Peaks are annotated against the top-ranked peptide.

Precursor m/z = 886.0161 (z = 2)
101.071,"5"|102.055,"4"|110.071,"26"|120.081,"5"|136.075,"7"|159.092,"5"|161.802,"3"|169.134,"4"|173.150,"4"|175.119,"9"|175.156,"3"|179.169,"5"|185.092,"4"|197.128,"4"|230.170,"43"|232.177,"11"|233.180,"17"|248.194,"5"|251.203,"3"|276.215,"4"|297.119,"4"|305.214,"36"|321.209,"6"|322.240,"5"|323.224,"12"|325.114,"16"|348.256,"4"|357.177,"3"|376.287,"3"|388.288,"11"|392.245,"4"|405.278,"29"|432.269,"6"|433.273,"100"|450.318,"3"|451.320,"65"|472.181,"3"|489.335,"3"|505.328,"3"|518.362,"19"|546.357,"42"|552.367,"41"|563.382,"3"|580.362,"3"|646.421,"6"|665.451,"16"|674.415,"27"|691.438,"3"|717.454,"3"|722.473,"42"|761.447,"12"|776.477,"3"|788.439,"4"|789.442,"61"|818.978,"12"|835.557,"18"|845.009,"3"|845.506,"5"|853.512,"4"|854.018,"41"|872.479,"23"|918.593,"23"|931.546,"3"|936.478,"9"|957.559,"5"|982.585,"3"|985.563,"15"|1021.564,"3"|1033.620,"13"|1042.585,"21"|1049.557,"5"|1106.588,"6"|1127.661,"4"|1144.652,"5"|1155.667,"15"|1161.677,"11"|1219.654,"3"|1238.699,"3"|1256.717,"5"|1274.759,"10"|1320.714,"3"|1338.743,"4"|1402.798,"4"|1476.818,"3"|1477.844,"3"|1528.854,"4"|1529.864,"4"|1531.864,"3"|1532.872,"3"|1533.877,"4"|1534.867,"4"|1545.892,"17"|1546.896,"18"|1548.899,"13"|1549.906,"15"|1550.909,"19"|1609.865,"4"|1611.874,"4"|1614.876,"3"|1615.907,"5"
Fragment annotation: y1+ +K[+304.2071] 451.320, y2+ +T 552.367, y3+ +L 665.451, y4+ +G 722.473, y5+ +L 835.557, y6+ +M[+15.9949] 982.585, b1+ +[+304.2071]-Q 433.273, b2+ +I 546.357, b3+ +Q 674.415, b4+ +D 789.442, b5+ +M[+15.9949] 936.478, b6+ +L 1049.557, b7+ +G 1106.588, b9+ +LT 1320.714, y6-CH4SO+ 918.593, y7-CH4SO+ 1033.620, y8-CH4SO+ 1161.677, y9-CH4SO+ 1274.759, b5-CH4SO+ 872.479, b6-CH4SO+ 985.563, b7-CH4SO+ 1042.585, b8-CH4SO+ 1155.667, b9-CH4SO+ 1256.717, a1+ 405.278, a2+ 518.362, a3+ 646.421, a4+ 761.447, a6+ 1021.564, prec-CH4SO++ 854.018, IQD internal 357.177, Imm-Q 101.071, cleaved tag 305.214
Proposed sequence: [+304.2071]-QIQDM[+15.9949]LGLTK[+304.2071] - confident
Monoisotopic mass: 1770.0207 Da; Precursor mass error: -1.7 ppm; Bond coverage: 9 of 9; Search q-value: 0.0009; Source protein: Protein transport protein Sec23B (SEC23B, Q15437); Neutral mass: 1770.018 Da; Order taken from the database: none

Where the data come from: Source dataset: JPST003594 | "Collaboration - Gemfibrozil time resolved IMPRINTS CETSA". Sampled organism(s): Homo sapiens. Conditions of this sample: strain: PC3; fraction: 18. Cleavage enzyme: trypsin. Data were collected with HCD fragmentation on Q Exactive.